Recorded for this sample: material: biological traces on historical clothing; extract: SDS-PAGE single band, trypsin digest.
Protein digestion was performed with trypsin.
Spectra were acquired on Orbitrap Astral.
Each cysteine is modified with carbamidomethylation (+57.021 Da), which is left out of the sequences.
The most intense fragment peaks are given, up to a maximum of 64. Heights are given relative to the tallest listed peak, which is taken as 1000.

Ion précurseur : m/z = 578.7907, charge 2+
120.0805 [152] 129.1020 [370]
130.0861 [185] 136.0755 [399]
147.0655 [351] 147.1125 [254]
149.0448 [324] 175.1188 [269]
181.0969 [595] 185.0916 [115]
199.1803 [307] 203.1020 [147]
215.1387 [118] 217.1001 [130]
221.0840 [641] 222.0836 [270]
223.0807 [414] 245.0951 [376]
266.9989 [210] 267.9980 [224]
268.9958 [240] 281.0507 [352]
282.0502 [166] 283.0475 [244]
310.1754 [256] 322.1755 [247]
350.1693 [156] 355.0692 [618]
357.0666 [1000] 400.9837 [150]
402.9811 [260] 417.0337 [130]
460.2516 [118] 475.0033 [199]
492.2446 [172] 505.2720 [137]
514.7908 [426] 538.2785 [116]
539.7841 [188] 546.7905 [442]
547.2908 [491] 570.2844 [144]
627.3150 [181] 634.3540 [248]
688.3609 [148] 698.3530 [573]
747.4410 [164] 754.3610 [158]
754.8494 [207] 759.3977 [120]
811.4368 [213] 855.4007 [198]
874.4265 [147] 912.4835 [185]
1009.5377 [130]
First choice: M(ox)PTLAAM(ox)VYK
Posterior probability: 70%
Also possible: M(ox)PTIAAM(ox)VYK (prob. 30%)
Mass alone cannot separate the I and L versions.
Peak labels under the best match: 129.1020: y_1-H2O, 130.0861: y_1-NH3, 136.0755: Y immonium, 147.1125: y_1, 181.0969: b_2-CH4SO, 217.1001: a_2, 245.0951: b_2, 310.1754: y_2, 505.2720: y_9(2+), 546.7905: prec-CH4SO(2+), 547.2908: prec-CH4SO(2+) isotope, 627.3150: y_5, 634.3540: y_6-CH4SO, 698.3530: y_6, 747.4410: y_7-CH4SO, 811.4368: y_7, 912.4835: y_8, 1009.5377: y_9